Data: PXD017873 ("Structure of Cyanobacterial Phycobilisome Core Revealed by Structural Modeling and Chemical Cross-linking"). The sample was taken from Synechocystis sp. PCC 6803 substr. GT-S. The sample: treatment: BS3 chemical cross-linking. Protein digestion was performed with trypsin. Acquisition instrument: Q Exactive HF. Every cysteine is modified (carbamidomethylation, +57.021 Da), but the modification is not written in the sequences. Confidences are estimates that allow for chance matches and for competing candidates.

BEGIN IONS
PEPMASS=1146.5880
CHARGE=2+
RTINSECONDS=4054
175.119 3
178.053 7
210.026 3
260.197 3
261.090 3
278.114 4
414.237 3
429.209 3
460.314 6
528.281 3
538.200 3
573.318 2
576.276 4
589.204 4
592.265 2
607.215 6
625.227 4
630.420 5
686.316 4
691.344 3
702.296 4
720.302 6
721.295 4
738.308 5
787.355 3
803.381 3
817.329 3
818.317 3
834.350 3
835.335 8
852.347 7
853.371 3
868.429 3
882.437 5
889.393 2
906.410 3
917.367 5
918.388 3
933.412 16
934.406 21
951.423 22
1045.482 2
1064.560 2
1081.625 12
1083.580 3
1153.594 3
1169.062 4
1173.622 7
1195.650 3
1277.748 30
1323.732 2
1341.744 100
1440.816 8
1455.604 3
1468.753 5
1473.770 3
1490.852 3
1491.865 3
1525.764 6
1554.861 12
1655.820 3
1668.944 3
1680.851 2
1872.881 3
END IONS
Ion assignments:
260.20,y2
261.09,b2
278.11,int YN
414.24,int SLNV
429.21,int NSLN
460.31,y4
538.20,b4
573.32,y11^2+
607.22,b5-H2O
625.23,b5
630.42,y6
720.30,b6-H2O
721.30,b6-NH3
738.31,b6
834.35,b7-H2O
835.34,b7-NH3
852.35,b7
933.41,b8-H2O
934.41,b8-NH3
951.42,b8
1081.63,y11-CH4SO
1277.75,y13-CH4SO
1323.73,y13-H2O
1341.74,y13
1440.82,y14
1490.85,y15-CH4SO
1491.87,y15-CH4SO isotope
1554.86,y15
Assignment: EMYNSLNVPVPGM[+15.9949]VDAVTVLK, probability 0.98
Formula: C101H166N24O32S2; Precursor mass error: +3.2 ppm; Bond coverage: 10 of 20; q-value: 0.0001; Protein's organism: Synechocystis sp.; Neutral mass: 2291.161 Da; Order not shown by the fragments: E1-M2, Y3-N4, P9-V10, P11-D15, A16-V17, T18-V19, L20-K21